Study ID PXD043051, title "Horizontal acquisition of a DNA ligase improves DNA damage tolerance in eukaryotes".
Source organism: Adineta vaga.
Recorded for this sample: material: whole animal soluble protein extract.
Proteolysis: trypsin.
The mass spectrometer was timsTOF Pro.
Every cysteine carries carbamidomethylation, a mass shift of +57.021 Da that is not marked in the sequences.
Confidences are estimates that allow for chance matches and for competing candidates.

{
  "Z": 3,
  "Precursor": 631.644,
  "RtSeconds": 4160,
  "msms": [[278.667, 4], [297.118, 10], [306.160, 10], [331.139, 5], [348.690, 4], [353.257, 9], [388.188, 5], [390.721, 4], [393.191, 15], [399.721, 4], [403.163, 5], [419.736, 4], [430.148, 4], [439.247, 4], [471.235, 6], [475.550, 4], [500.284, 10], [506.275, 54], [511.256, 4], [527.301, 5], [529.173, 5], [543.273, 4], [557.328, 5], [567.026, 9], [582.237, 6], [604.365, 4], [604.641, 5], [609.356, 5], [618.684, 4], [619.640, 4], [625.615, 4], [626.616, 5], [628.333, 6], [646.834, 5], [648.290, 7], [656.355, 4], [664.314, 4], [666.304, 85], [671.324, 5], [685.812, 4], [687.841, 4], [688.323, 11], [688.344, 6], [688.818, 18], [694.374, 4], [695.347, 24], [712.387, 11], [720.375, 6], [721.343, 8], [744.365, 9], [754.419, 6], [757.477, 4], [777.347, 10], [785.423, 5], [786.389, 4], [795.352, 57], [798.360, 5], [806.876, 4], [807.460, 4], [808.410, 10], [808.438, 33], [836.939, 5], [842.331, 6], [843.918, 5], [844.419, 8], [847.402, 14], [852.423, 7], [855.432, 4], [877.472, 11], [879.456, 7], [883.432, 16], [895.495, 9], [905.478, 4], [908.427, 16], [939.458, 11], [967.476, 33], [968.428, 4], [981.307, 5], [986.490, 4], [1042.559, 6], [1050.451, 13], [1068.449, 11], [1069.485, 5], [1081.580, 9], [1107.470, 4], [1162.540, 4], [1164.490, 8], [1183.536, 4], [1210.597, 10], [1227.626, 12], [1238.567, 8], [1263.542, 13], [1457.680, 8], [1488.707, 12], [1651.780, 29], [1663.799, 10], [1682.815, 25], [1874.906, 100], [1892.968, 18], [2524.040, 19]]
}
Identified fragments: 306.160 -> y2 +MR; 393.191 -> y3 +S; 506.275 -> y4 +L; 666.304 -> y5 +C; 795.352 -> y6 +E; 908.427 -> y7 +L; 1068.449 -> y8 +C; 1238.567 -> y10 +GI; 688.323 -> y11++ +H; 1488.707 -> y12 +L; 1651.780 -> y13 +Y; 712.387 -> b6; 1227.626 -> b10; 648.290 -> y5-H2O; 777.347 -> y6-H2O; 1050.451 -> y8-H2O; 388.188 -> b3-NH3; 500.284 -> b4-H2O; 694.374 -> b6-H2O; 695.347 -> b6-NH3; 807.460 -> b7-H2O; 808.438 -> b7-NH3; 967.476 -> b8-H2O; 1210.597 -> b10-NH3; 685.812 -> b11-NH3++; 403.163 -> CLE internal; 471.235 -> YLHG internal; 527.301 -> LYLH internal
Possible identities: {"QLYLHGICLECLSMR": "99%"}
PTMs: only the fixed ones; Calculated mass: 1891.9107 Da; Matched intensity: 46%; Order not shown by the fragments: Q1-L2, M14-R15